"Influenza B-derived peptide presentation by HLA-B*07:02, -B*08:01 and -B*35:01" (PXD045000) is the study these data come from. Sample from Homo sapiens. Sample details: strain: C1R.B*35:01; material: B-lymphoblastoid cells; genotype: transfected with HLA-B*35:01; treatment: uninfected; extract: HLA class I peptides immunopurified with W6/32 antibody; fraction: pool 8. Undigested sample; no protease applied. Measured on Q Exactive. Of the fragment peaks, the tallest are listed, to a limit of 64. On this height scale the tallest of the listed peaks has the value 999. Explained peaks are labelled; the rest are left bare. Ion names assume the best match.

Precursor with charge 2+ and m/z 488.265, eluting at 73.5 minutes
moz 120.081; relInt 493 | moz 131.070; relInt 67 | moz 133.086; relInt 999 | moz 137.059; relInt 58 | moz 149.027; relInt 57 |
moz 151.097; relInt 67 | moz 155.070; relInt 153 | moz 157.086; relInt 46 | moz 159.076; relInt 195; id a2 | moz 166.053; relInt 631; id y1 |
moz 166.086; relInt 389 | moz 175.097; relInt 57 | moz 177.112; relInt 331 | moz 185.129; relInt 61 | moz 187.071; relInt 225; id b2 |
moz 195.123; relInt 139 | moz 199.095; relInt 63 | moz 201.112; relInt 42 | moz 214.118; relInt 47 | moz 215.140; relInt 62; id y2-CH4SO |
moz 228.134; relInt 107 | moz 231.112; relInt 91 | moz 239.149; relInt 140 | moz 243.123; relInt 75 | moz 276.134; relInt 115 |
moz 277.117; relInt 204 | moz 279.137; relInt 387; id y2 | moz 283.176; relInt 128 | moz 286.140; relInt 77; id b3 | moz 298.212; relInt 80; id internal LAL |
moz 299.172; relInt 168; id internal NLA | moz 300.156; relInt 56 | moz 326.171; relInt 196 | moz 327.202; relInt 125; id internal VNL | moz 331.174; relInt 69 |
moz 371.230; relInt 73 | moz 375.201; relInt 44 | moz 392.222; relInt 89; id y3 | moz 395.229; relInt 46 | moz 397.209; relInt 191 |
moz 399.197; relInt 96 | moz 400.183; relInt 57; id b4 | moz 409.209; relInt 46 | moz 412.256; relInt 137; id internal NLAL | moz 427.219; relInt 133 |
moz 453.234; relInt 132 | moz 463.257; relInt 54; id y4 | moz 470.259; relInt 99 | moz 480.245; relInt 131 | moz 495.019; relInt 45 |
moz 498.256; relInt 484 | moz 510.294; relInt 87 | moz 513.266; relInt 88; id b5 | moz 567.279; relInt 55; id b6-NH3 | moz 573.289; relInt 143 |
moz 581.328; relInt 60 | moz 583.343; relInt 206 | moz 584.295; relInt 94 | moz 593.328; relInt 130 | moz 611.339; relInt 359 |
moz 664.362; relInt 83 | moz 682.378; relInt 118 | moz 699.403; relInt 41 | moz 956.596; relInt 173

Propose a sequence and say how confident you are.
DAVNLALLM[Oxidation] [0.99]